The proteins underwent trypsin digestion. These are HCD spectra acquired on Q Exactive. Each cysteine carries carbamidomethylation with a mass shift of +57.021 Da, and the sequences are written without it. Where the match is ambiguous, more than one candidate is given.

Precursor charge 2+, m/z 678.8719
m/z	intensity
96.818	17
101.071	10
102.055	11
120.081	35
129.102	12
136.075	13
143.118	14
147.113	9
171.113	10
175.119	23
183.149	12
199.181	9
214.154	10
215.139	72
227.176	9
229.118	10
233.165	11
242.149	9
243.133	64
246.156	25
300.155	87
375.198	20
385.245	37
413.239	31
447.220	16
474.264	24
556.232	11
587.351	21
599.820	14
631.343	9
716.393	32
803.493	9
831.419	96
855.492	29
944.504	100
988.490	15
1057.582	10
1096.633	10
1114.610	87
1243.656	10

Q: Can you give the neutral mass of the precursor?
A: (m/z − 1.00728) × 2 = 1355.729 Da.

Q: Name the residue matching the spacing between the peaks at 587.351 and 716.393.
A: With a residue mass of 129.043, glutamate (E) matches the gap of 129.042.

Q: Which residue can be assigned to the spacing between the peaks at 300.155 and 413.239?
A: It works out to 113.084, which fits leucine or isoleucine (L/I) (residue mass 113.084).

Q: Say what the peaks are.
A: y1 +R (175.119), y2 +A (246.156), y3 +E (375.198), y4 +V (474.264), y5 +L (587.351), y6 +E (716.393), y7 +D (831.419), y8 +L (944.504), y9 +L (1057.582), y10 +G (1114.610), y11 +E (1243.656), b2 +LE (243.133), b3 +G (300.155), b4 +L (413.239), a2 (215.139), a4 (385.245), internal GL-CO (143.118), internal GL (171.113), internal LL-CO (199.181), internal LL (227.176), internal LD (229.118), immonium E (102.055)

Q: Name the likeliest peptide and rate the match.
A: LEGLLDELVEAR
Reliability: 0.99